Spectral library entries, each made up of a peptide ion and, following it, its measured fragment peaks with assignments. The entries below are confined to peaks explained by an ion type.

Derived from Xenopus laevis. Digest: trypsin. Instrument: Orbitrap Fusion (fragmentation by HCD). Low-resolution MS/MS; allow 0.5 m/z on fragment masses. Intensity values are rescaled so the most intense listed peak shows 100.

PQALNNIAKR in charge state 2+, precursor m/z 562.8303
175.11 27 y1
198.15 16 a2
226.01 50 b2
297.07 28 b3
303.11 10 y2
374.18 9 y3
487.19 7 y4
514.33 15 y9^2+
601.35 11 y5
715.30 30 y6
716.38 11 y6 isotope
828.42 23 y7
899.43 100 y8
900.40 54 y8 isotope
1010.43 10 y9-NH3
1011.52 4 y9-NH3 isotope
1027.46 28 y9
Conf.: secure